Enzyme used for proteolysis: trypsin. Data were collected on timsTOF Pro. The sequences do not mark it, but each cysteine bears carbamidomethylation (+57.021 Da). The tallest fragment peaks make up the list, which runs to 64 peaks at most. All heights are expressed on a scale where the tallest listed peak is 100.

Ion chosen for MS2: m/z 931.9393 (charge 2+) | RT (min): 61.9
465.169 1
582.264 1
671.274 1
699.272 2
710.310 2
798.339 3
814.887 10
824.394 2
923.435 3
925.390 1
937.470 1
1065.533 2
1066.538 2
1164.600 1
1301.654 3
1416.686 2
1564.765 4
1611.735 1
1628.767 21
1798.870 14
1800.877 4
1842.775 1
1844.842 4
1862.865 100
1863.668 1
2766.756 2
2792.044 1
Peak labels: 465.169 [int. PDDH], 582.264 [y4+], 671.274 [a6+], 699.272 [b6+], 798.339 [b7+], 814.887 [y13++], 824.394 [y6+], 937.470 [y7+], 1065.533 [y8+], 1066.538 [y8+ iso1], 1164.600 [y9+], 1301.654 [y10+], 1416.686 [y11+], 1564.765 [y13-CH4SO+], 1611.735 [y13-NH3+], 1628.767 [y13+], 1862.865 [prec+]
Peptide candidates:
* SFPDDHVQLLEM[Oxidation]PYR - confident
Formula: C83H123N21O26S
Intensity explained: 83%
Protein: Antithrombin-III (serpinc1, A0A8D0D527)
Location: 277-291
Observed mass: 1861.864 Da
Residues the ladder does not order: S1-F2, P3-D4, L10-E11, M12-R15